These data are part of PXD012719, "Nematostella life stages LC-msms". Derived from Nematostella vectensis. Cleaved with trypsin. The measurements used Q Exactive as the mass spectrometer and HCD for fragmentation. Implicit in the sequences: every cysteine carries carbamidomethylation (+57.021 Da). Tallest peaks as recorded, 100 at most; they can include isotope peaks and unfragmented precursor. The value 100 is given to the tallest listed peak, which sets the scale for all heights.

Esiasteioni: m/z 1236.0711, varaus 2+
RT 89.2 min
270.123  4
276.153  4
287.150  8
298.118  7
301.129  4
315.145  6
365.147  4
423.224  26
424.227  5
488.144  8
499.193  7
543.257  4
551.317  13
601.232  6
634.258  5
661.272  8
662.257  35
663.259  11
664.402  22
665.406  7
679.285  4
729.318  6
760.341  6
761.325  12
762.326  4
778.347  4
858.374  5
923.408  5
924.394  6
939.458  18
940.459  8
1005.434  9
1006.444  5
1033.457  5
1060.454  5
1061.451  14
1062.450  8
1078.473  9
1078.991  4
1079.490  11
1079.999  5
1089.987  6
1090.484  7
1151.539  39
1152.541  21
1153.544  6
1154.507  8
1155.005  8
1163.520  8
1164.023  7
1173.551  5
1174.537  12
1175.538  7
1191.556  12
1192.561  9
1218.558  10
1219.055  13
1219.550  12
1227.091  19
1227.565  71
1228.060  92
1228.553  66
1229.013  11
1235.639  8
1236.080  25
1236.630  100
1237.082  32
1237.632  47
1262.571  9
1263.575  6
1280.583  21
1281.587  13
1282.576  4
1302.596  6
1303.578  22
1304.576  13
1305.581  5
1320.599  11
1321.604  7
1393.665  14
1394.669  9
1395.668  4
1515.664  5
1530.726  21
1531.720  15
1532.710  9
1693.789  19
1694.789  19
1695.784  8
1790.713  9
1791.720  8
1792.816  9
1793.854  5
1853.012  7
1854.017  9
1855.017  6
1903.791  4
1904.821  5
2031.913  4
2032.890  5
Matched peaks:
| m/z | ion |
|---|---|
| 276.153 | y(2) +EK |
| 423.224 | y(3) +F |
| 551.317 | y(4) +K |
| 664.402 | y(5) +L |
| 939.458 | y(7) +CD |
| 1151.539 | y(9) +PD |
| 1280.583 | y(10) +E |
| 1393.665 | y(11) +I |
| 1530.726 | y(12) +H |
| 1693.789 | y(13) +Y |
| 1078.991 | y(17)++ |
| 315.145 | b(2) +QW |
| 679.285 | b(5) +SNY |
| 778.347 | b(6) +V |
| 1078.473 | b(8) +YH |
| 1191.556 | b(9) +I |
| 1320.599 | b(10) +E |
| 1262.571 | y(10)-H2O |
| 1163.520 | y(18)-NH3++ |
| 298.118 | b(2)-NH3 |
| 499.193 | b(4)-NH3 |
| 661.272 | b(5)-H2O |
| 662.257 | b(5)-NH3 |
| 760.341 | b(6)-H2O |
| 761.325 | b(6)-NH3 |
| 923.408 | b(7)-H2O |
| 924.394 | b(7)-NH3 |
| 1060.454 | b(8)-H2O |
| 1061.451 | b(8)-NH3 |
| 1173.551 | b(9)-H2O |
| 1174.537 | b(9)-NH3 |
| 1302.596 | b(10)-H2O |
| 1303.578 | b(10)-NH3 |
| 1515.664 | b(12)-NH3 |
| 1790.713 | b(14)-NH3 |
| 1903.791 | b(15)-NH3 |
| 1089.987 | b(17)-NH3++ |
| 1154.507 | b(18)-NH3++ |
| 287.150 | a(2) |
| 1227.565 | prec-NH3++ |
| 301.129 | int. YH |
| 365.147 | int. SNY |
| 488.144 | int. PDCD |
| 543.257 | int. YHIE |
| 601.232 | int. PDCDL |
| 729.318 | int. PDCDLK |
| 424.227 | y(3) iso1 |
| 663.259 | b(5)-NH3 iso1 |
| 665.406 | y(5) iso1 |
| 762.326 | b(6)-NH3 iso1 |
| 940.459 | y(7) iso1 |
| 1062.450 | b(8)-NH3 iso1 |
| 1090.484 | b(17)-NH3++ iso1 |
| 1152.541 | y(9) iso1 |
| 1153.544 | y(9) iso2 |
| 1155.005 | b(18)-NH3++ iso1 |
| 1164.023 | y(18)-NH3++ iso1 |
| 1175.538 | b(9)-NH3 iso1 |
| 1192.561 | b(9) iso1 |
| 1228.060 | prec-NH3++ iso1 |
| 1228.553 | prec-NH3++ iso2 |
| 1263.575 | y(10)-H2O iso1 |
| 1281.587 | y(10) iso1 |
| 1304.576 | b(10)-NH3 iso1 |
| 1305.581 | b(10)-NH3 iso2 |
| 1321.604 | b(10) iso1 |
| 1394.669 | y(11) iso1 |
| 1395.668 | y(11) iso2 |
| 1531.720 | y(12) iso1 |
| 1694.789 | y(13) iso1 |
| 1695.784 | y(13) iso2 |
| 1791.720 | b(14)-NH3 iso1 |
Match: QWSNYVYHIEPDCDLKFEK [almost certain]
Mods: only the fixed ones
Mass error: +0.5 ppm
Explained intensity: 71%
Cleavages seen: 12 of 18
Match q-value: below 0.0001
Protein: Uncharacterized protein (NEMVEDRAFT_v1g243529, A7S8B2)
Location: 188-206
Organism: Nematostella vectensis
Measured neutral mass: 2470.128 Da
Order taken from the database: Q1-W2, S3-Y5, P11-D12, C13-D14, E18-K19